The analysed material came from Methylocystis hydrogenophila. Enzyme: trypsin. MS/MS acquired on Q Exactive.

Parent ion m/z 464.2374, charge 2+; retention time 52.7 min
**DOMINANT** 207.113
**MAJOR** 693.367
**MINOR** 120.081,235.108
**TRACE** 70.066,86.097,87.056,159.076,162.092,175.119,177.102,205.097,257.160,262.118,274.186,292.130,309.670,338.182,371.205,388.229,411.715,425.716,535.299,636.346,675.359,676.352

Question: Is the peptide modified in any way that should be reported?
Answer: Negative.

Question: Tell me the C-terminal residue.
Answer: Arginine (R).

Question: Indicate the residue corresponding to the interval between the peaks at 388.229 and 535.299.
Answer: Gap of 147.070 observed, consistent with residue mass 147.068 for phenylalanine (F).

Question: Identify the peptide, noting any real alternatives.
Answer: SFGTFNVR, high, 99%

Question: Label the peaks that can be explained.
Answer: 87.06 [immonium N]; 120.08 [immonium F]; 159.08 [int(GT)]; 175.12 [y1]; 177.10 [int(FG-CO)]; 205.10 [int(FG)]; 207.11 [a2]; 235.11 [b2]; 257.16 [y2-NH3]; 262.12 [int(FN)]; 274.19 [y2]; 292.13 [b3]; 309.67 [y5-H2O++]; 338.18 [y6-H2O++]; 371.21 [y3-NH3]; 388.23 [y3]; 411.72 [y7-H2O++]; 535.30 [y4]; 636.35 [y5]; 675.36 [y6-H2O]; 693.37 [y6]